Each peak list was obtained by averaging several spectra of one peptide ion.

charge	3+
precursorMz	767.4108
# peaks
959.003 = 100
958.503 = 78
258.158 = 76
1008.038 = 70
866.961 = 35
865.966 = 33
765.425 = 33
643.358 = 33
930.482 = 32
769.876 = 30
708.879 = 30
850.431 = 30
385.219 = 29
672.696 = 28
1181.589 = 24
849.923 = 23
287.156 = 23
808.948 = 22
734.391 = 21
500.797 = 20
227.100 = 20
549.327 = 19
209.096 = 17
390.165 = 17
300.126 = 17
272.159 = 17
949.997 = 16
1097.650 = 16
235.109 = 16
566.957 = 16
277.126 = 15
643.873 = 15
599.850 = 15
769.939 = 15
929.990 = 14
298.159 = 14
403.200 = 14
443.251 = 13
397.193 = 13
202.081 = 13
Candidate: VWVGQNSLMSTPAVSAVIRER, 0.99
Bonds covered: 12 of 20 | Residues the ladder does not order: A13-R21
Ion assignments: 959.003 (y18(2+)+i) | 958.503 (y18(2+)) | 258.158 (a2) | 1008.038 (y19(2+)) | 865.966 (y16(2+)) | 765.425 (y14(2+)) | 643.358 (y12(2+)) | 930.482 (y17(2+)+i) | 708.879 (y13(2+)) | 385.219 (b3) | 808.948 (y15(2+)) | 734.391 (y20(3+)) | 500.797 (y9(2+)) | 549.327 (y10(2+)) | 300.126 (internal GQN) | 949.997 (y18-NH3(2+)) | 1097.650 (y10) | 599.850 (y11(2+)) | 929.990 (y17(2+)) | 202.081 (internal NS)

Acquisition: Derived from Zea mays. Peptide fragmentation: CID.